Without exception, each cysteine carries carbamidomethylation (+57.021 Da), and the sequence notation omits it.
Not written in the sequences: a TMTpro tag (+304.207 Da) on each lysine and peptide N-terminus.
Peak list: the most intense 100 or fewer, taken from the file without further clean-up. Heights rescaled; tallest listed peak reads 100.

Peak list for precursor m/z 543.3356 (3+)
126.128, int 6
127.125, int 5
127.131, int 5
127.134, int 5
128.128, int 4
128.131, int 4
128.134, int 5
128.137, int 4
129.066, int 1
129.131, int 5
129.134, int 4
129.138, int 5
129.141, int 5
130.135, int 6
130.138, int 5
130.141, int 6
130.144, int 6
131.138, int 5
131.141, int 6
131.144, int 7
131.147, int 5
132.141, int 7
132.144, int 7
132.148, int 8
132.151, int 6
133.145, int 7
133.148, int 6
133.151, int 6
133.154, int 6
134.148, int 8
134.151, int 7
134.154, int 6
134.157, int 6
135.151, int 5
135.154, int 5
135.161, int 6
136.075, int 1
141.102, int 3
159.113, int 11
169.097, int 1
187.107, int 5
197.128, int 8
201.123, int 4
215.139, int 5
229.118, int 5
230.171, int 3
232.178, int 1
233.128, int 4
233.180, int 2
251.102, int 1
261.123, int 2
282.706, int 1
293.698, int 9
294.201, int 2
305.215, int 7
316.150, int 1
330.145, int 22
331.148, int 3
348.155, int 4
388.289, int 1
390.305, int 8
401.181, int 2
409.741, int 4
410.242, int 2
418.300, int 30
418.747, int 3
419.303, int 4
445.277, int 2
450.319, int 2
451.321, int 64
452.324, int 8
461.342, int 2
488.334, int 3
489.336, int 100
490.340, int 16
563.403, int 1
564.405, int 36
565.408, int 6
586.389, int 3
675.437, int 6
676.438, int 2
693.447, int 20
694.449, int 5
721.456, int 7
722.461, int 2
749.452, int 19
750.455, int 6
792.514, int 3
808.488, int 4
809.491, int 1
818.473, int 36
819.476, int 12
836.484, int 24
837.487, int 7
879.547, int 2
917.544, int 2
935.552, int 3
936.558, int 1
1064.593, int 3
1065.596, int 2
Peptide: IAPYSVEIK, probability 99%
Elemental formula: C64[13C]14H128N12[15N]4O20 | Calculated monoisotopic mass: 1626.9842 Da | Precursor mass error: +0.5 ppm | Explained intensity: 93% | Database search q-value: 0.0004 | Observed mass: 1626.985 Da | Residues the ladder does not order: none
Peak assignments:
489.336: b2
451.321: y1
818.473: b5-H2O
564.405: y2
418.300: b1
836.484: b5
330.145: PYS-H2O internal
693.447: y3
749.452: b4
490.340: b2 isotope
819.476: b5-H2O isotope
159.113: SV-CO internal
134.148: tag reporter
390.305: a1
132.148: tag reporter
452.324: y1 isotope
133.145: tag reporter
132.141: tag reporter
132.144: tag reporter
837.487: b5 isotope
305.215: whole tag
134.151: tag reporter
721.456: a4
131.144: tag reporter
130.141: tag reporter
133.151: tag reporter
130.135: tag reporter
126.128: tag reporter
675.437: y3-H2O
131.141: tag reporter
135.161: tag reporter
133.148: tag reporter
565.408: y2 isotope
130.144: tag reporter
134.154: tag reporter
132.151: tag reporter
133.154: tag reporter
134.157: tag reporter
750.455: b4 isotope
135.154: tag reporter
130.138: tag reporter
187.107: SV internal
129.131: tag reporter
129.138: tag reporter
131.138: tag reporter
131.147: tag reporter
127.134: tag reporter
135.151: tag reporter
229.118: VE internal
129.141: tag reporter
127.125: tag reporter
694.449: y3 isotope
128.134: tag reporter
127.131: tag reporter
128.137: tag reporter
233.128: PY-CO internal
128.131: tag reporter
808.488: a5
419.303: b1 isotope
129.134: tag reporter
348.155: PYS internal
201.123: VE-CO internal
128.128: tag reporter
331.148: PYS-H2O internal isotope
1064.593: b7
792.514: y4
586.389: b3
141.102: AP-CO internal
935.552: b6
461.342: a2
722.461: a4 isotope
879.547: y5
261.123: PY internal
917.544: b6-H2O
676.438: y3-H2O isotope
1065.596: b7 isotope
136.075: imm(Y)
316.150: SVE internal
936.558: b6 isotope
282.706: y2++
169.097: AP internal
809.491: a5 isotope
251.102: YS internal

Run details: Origin (species): Homo sapiens. Conditions of this sample: material: cells. Proteins were subjected to digestion with trypsin. Peptides were fragmented with HCD.